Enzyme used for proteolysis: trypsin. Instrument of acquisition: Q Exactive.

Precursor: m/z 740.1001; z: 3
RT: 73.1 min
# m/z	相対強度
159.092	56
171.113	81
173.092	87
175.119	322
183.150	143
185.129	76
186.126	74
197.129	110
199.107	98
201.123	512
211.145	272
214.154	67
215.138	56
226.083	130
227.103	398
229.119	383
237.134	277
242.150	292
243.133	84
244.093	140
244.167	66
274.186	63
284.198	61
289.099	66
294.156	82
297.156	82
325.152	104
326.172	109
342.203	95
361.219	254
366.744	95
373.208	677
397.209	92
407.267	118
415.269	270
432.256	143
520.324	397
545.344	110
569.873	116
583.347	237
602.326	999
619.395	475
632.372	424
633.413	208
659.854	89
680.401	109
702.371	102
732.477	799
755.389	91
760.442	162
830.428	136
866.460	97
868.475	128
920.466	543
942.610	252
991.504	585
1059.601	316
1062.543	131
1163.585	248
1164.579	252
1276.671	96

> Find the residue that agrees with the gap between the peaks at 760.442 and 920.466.
The separation is 160.024, consistent with cysteine (C) with carbamidomethylation at residue mass 160.031.

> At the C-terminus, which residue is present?
Arginine, i.e. R.

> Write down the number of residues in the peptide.
The peptide is 21 residues long.

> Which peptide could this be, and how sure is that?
{"VHGLIVLPLLTAAC(+57.02)QSLASVR": "very high, 99%"}

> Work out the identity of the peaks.
175.119 = y1 | 274.186 = y2 | 361.219 = y3 | 432.256 = y4 | 545.344 = y5 | 632.372 = y6 | 760.442 = y7 | 920.466 = y8 | 991.504 = y9 | 1062.543 = y10 | 1163.585 = y11 | 1276.671 = y12 | 237.134 = b2 | 294.156 = b3 | 520.324 = b5 | 619.395 = b6 | 732.477 = b7 | 366.744 = b7++ | 415.269 = b8++ | 942.610 = b9 | 569.873 = b11-H2O++ | 171.113 = internal-GL | 173.092 = internal-TA | 183.150 = internal-LP-CO | 185.129 = internal-LA | 197.129 = internal-LT-H2O | 201.123 = internal-SL | 211.145 = internal-LP | 215.138 = internal-LT | 284.198 = internal-GLI | 289.099 = internal-C(+57.02)Q | 1164.579 = y11 iso1

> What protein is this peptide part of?
Ectopic P granules protein 5 homolog (Epg5, Q80TA9), residues 2293 to 2313.

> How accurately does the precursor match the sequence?
With a calculated m/z of 740.0962, the error comes to +5.3 ppm.